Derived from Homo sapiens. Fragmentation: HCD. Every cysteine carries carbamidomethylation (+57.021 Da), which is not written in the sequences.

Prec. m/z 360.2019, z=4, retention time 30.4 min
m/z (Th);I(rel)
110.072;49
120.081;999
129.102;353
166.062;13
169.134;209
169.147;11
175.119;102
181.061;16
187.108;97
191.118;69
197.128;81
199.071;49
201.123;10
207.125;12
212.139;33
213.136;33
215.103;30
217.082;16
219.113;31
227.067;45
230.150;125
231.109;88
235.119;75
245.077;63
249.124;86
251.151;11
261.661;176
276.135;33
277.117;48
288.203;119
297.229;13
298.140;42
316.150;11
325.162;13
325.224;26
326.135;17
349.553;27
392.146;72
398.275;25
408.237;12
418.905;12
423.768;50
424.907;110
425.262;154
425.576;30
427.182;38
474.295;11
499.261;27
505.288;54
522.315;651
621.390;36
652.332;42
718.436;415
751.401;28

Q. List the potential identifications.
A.
  FQ(+0.98)DVTKPVPHLR (prob. 99%)

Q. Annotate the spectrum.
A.
- 175.119: y1
- 288.203: y2
- 425.262: y3
- 213.136: y3^2+
- 522.315: y4
- 261.661: y4^2+
- 621.390: y5
- 718.436: y6
- 423.768: y7^2+
- 474.295: y8^2+
- 349.553: y9^3+
- 277.117: b2
- 392.146: b3
- 408.237: y3-NH3
- 505.288: y4-NH3
- 249.124: a2
- 169.134: PV-CO internal
- 187.108: DV-CO internal
- 197.128: PV internal
- 201.123: VT internal
- 207.125: PH-CO internal
- 212.139: TK-H2O internal
- 215.103: DV internal
- 217.082: Q(+0.98)D-CO internal
- 230.150: TK internal
- 235.119: PH internal
- 245.077: Q(+0.98)D internal
- 251.151: HL internal
- 298.140: DVT-H2O internal
- 316.150: DVT internal
- 325.224: KPV internal
- 110.072: imm(H)
- 120.081: imm(F)

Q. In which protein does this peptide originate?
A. Cyclin-dependent kinase 2 (CDK2, P24941), residues 286 to 297.

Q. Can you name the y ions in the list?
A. y1, y2, y3, y4, y5, y6, y7, y8 and y9.